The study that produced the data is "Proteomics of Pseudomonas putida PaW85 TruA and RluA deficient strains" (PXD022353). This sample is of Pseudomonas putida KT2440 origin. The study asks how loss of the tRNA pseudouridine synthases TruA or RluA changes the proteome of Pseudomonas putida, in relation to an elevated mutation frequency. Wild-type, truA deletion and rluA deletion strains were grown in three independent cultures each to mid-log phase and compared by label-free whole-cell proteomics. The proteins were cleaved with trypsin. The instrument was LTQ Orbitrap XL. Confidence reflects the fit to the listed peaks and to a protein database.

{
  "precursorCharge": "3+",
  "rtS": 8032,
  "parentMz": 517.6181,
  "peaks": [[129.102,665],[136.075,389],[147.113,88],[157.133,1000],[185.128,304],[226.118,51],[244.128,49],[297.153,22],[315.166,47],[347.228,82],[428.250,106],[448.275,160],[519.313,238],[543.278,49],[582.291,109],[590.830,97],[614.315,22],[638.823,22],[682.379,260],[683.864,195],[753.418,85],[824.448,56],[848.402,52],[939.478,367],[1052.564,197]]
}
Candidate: ALADKIDAAYATSLK - 99%
Formula: C69H115N17O23
Calculated mass: 1549.8352 Da
Precursor error: -1.7 ppm
Bonds covered: 11 of 14
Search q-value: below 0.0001
Taxon: Pseudomonas putida
Measured neutral mass: 1549.832 Da
Explained peaks: 147.11 [y1], 347.23 [y3], 448.28 [y4], 519.31 [y5], 682.38 [y6], 753.42 [y7], 824.45 [y8], 939.48 [y9], 1052.56 [y10], 590.83 [y11^2+], 683.86 [y13^2+], 185.13 [b2], 129.10 [y1-H2O], 543.28 [b11-H2O^2+], 157.13 [a2], 244.13 [DK internal], 315.17 [ADK internal], 428.25 [LADK internal], 136.08 [imm Y]